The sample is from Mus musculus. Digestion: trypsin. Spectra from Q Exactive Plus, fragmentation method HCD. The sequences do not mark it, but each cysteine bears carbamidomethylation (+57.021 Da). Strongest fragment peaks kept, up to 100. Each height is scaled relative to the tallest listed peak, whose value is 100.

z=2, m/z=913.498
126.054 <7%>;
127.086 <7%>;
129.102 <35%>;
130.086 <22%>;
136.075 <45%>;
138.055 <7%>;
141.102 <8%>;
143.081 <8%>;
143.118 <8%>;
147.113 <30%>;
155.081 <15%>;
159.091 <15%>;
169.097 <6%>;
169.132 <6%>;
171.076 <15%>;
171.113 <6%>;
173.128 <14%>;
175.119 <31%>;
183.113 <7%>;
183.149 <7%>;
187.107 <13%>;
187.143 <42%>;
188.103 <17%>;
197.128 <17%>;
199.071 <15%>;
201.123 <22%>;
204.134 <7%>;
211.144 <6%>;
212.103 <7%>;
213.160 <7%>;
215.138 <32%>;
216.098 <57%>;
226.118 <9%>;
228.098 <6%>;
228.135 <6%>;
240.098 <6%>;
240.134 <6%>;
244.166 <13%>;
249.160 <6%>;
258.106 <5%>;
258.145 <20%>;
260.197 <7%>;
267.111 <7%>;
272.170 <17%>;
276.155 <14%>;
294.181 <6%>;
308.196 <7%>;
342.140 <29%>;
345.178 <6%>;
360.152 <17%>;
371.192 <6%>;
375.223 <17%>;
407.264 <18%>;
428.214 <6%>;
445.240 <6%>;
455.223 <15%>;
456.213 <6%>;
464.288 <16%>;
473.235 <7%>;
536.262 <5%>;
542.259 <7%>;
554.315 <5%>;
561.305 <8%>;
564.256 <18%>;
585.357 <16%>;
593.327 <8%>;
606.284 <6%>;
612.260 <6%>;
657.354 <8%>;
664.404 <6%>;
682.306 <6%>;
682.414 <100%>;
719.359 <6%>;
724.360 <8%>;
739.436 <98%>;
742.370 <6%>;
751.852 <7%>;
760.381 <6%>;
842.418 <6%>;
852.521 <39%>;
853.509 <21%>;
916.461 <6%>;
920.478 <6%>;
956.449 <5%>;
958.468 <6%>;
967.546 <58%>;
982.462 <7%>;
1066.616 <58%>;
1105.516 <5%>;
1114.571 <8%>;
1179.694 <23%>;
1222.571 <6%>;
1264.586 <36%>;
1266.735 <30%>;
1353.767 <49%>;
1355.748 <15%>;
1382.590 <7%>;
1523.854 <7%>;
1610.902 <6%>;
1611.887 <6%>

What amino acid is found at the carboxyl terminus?
Lysine, K.

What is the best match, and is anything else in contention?
NTSGLSSLVDLGPPLVEK
How sure: 99%
Alternative assignments: none close

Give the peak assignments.
127.086 = internal-GP-CO; 129.102 = y1-H2O; 130.086 = y1-NH3; 143.118 = internal-GL-CO; 147.113 = y1; 155.081 = internal-GP; 171.113 = internal-GL; 173.128 = internal-LS-CO; 183.113 = internal-LS-H2O; 183.149 = internal-PL-CO; 188.103 = a2; 199.071 = b2-NH3; 201.123 = internal-LS; 211.144 = internal-PL; 213.160 = internal-LV; 216.098 = b2; 258.145 = y2-H2O; 276.155 = y2; 308.196 = internal-PPL; 342.140 = b4-H2O; 345.178 = internal-SGLS; 360.152 = b4; 375.223 = y3; 407.264 = internal-PPLV; 445.240 = a5; 455.223 = b5-H2O; 456.213 = b5-NH3; 473.235 = b5; 542.259 = b6-H2O; 585.357 = y5; 664.404 = y6-H2O; 682.414 = y6; 739.436 = y7; 742.370 = b8-H2O; 760.381 = b8; 842.418 = b9-NH3; 852.521 = y8; 967.546 = y9; 1066.616 = y10; 1179.694 = y11; 1266.735 = y12; 1353.767 = y13; 1523.854 = y15; 1610.902 = y16

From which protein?
Sickle tail protein (Skt, A2AQ25), residues 526 to 543; number of other genes with the same peptide: 1.